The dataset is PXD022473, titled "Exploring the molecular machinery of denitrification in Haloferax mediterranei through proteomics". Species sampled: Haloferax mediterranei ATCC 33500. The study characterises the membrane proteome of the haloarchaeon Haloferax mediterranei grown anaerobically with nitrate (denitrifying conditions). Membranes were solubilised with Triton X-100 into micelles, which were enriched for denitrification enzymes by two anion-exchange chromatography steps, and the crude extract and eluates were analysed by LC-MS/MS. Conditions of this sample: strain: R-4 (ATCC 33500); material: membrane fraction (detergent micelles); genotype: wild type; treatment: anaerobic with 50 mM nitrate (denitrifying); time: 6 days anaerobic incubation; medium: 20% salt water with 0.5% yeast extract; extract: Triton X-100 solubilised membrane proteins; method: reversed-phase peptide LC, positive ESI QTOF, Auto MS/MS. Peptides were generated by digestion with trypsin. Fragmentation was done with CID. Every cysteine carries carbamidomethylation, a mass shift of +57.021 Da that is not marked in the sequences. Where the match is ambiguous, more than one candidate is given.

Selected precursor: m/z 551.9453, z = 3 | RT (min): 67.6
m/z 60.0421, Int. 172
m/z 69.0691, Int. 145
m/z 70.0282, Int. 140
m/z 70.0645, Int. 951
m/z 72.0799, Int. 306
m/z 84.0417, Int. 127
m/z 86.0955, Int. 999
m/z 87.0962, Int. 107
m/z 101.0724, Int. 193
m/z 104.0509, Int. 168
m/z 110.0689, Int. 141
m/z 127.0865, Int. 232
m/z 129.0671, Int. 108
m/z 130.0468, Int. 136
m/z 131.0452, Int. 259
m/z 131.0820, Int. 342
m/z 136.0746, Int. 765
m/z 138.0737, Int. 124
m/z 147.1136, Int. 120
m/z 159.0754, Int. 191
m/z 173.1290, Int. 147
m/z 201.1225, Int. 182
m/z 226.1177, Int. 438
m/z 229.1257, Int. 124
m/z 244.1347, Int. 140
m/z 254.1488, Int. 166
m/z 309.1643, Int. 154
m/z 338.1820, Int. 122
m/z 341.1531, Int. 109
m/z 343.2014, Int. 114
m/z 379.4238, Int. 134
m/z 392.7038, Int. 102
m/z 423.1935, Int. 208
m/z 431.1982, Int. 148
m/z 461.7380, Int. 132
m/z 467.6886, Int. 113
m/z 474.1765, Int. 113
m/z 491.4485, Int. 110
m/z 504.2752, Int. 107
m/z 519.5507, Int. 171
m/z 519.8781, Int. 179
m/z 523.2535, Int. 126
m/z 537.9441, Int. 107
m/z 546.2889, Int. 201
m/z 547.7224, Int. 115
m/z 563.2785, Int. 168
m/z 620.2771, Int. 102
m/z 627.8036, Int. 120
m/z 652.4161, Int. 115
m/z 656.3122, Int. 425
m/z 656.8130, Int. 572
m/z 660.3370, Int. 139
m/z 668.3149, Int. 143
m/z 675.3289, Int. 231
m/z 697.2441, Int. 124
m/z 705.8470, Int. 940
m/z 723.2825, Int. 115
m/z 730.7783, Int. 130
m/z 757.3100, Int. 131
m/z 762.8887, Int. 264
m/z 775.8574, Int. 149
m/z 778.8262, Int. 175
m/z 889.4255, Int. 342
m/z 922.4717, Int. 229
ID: [+43.0058]-SIVGEHVDVEELER
Assignment confidence: 90%
Competing matches: none
Modified residues: carbamylation on the N-terminus
Matched intensity: 36%
Bonds covered: 8 of 13
Organism: Haloferax mediterranei
Neutral mass: 1652.814 Da
Order not fixed by the main ion series: H6-V7, D8-V9, E11-R14
Ions assigned:
m/z 60.0421, Int. 172 n/a
m/z 69.0691, Int. 145 n/a
m/z 70.0282, Int. 140 n/a
m/z 70.0645, Int. 951 n/a
m/z 72.0799, Int. 306 imm(V)
m/z 84.0417, Int. 127 n/a
m/z 86.0955, Int. 999 imm(L/I)
m/z 87.0962, Int. 107 n/a
m/z 101.0724, Int. 193 n/a
m/z 104.0509, Int. 168 n/a
m/z 110.0689, Int. 141 n/a
m/z 127.0865, Int. 232 n/a
m/z 129.0671, Int. 108 n/a
m/z 130.0468, Int. 136 n/a
m/z 131.0452, Int. 259 b1
m/z 131.0820, Int. 342 n/a
m/z 136.0746, Int. 765 n/a
m/z 138.0737, Int. 124 n/a
m/z 147.1136, Int. 120 n/a
m/z 159.0754, Int. 191 n/a
m/z 173.1290, Int. 147 n/a
m/z 201.1225, Int. 182 n/a
m/z 226.1177, Int. 438 b2-H2O
m/z 229.1257, Int. 124 n/a
m/z 244.1347, Int. 140 n/a
m/z 254.1488, Int. 166 n/a
m/z 309.1643, Int. 154 n/a
m/z 338.1820, Int. 122 n/a
m/z 341.1531, Int. 109 n/a
m/z 343.2014, Int. 114 b3
m/z 379.4238, Int. 134 n/a
m/z 392.7038, Int. 102 n/a
m/z 423.1935, Int. 208 n/a
m/z 431.1982, Int. 148 n/a
m/z 461.7380, Int. 132 n/a
m/z 467.6886, Int. 113 n/a
m/z 474.1765, Int. 113 n/a
m/z 491.4485, Int. 110 n/a
m/z 504.2752, Int. 107 n/a
m/z 519.5507, Int. 171 n/a
m/z 519.8781, Int. 179 n/a
m/z 523.2535, Int. 126 n/a
m/z 537.9441, Int. 107 n/a
m/z 546.2889, Int. 201 y4
m/z 547.7224, Int. 115 n/a
m/z 563.2785, Int. 168 y9++
m/z 620.2771, Int. 102 n/a
m/z 627.8036, Int. 120 y10++
m/z 652.4161, Int. 115 n/a
m/z 656.3122, Int. 425 y11++
m/z 656.8130, Int. 572 y11++ iso1
m/z 660.3370, Int. 139 n/a
m/z 668.3149, Int. 143 n/a
m/z 675.3289, Int. 231 y5
m/z 697.2441, Int. 124 n/a
m/z 705.8470, Int. 940 y12++
m/z 723.2825, Int. 115 n/a
m/z 730.7783, Int. 130 n/a
m/z 757.3100, Int. 131 n/a
m/z 762.8887, Int. 264 n/a
m/z 775.8574, Int. 149 n/a
m/z 778.8262, Int. 175 n/a
m/z 889.4255, Int. 342 y7
m/z 922.4717, Int. 229 n/a